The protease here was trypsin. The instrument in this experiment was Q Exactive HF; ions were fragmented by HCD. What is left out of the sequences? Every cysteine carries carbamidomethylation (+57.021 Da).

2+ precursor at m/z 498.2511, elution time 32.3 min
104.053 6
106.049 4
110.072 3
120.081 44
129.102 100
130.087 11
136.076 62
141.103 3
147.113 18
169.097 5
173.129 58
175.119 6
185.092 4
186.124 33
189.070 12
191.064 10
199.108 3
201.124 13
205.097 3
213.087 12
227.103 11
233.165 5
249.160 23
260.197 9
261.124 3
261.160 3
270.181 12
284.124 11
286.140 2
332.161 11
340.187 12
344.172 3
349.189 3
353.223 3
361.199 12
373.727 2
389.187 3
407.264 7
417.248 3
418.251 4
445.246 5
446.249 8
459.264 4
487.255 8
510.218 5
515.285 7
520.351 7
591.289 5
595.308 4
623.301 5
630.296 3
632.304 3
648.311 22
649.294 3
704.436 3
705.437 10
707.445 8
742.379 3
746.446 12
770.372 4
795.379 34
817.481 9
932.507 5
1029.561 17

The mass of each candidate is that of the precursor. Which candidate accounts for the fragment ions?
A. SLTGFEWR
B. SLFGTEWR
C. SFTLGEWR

Candidate B. Matches among the b and y ions: 4 for A, 6 for B and 2 for C.

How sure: 0.98
Fragment assignments:
y(1): 175.119
y(2): 361.199
y(4): 591.289
y(5): 648.311
y(6): 795.379
b(2): 201.124
y(2)-NH3: 344.172
y(5)-H2O: 630.296
y(6)-H2O 2+: 389.187
a(2): 173.129
immonium F: 120.081